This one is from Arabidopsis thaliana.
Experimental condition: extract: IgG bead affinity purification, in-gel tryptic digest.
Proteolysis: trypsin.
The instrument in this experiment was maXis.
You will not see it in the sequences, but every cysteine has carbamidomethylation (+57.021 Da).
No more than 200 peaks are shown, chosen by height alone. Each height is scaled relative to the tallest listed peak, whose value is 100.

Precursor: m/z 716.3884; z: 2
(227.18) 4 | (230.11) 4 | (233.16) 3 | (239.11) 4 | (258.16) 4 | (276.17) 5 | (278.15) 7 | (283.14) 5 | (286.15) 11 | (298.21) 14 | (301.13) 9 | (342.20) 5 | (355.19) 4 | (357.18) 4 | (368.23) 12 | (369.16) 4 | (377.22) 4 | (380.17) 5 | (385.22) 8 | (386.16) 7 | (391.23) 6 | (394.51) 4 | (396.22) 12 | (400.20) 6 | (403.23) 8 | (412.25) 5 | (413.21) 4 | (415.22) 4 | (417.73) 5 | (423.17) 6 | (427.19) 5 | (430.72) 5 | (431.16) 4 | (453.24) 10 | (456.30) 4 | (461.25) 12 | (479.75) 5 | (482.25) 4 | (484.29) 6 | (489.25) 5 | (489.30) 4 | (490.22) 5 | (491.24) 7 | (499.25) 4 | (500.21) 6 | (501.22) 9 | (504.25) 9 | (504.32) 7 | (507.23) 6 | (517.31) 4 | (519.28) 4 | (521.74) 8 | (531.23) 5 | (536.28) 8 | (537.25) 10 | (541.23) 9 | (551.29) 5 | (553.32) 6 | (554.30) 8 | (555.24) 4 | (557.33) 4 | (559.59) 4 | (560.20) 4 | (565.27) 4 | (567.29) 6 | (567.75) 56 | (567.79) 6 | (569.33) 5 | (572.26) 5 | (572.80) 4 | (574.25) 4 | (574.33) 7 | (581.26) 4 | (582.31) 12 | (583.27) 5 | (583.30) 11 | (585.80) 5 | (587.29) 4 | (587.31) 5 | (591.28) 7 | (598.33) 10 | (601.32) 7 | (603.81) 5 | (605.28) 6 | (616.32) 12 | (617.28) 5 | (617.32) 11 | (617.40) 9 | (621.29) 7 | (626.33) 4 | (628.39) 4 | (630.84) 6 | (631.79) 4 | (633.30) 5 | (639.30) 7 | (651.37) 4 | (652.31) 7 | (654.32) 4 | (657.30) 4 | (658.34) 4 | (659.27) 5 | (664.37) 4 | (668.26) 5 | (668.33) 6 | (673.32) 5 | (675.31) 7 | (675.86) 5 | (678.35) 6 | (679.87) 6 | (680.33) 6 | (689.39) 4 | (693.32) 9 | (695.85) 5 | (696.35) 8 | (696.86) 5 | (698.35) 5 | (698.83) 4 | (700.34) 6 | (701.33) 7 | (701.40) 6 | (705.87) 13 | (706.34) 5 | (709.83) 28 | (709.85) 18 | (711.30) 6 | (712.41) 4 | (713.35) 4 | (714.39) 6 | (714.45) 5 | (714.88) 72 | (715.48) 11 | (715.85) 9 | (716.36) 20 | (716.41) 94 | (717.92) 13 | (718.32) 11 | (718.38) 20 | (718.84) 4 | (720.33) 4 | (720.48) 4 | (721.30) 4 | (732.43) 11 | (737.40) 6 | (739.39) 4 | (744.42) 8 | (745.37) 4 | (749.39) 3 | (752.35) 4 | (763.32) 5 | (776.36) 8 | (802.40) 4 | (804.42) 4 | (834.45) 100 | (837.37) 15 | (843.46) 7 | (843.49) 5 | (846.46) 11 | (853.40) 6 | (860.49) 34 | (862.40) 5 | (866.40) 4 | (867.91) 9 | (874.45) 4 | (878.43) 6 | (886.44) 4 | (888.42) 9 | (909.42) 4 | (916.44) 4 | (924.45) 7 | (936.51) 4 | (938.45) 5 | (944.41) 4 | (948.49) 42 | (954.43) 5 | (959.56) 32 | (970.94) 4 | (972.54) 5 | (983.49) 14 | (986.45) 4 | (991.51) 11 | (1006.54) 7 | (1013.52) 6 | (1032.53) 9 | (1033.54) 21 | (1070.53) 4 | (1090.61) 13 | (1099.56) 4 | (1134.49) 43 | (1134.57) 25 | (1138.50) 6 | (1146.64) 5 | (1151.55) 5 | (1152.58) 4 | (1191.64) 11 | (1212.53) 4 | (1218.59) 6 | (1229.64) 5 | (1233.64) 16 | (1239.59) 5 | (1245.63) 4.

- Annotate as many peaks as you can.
  276.17 y2 +TR, 461.25 y4 +GQ, 574.33 y5 +L, 737.40 y6 +Y, 834.45 y7 +P, 417.73 y7^2, 948.49 y8 +N, 1134.57 y9 +W, 1233.64 y10 +V, 298.21 b3 +VVV, 484.29 b4 +W, 598.33 b5 +N, 658.34 y11-NH3^2, 456.30 a4, 385.22 internal VVW, 400.20 internal VWN

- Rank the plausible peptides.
  VVVWNPYLGQTR (prob. 0.99)
Probable second peptide in the scan: HEHHPLHGQVMDEQTMVQDILLMK (4+, m/z 717.35): 278.15 y2, 391.23 y3, 504.32 y4, 541.23 b4, 617.40 y5, 732.43 y6, 860.49 y7, 888.42 b7, 959.56 y8, 1090.61 y9, 1191.64 y10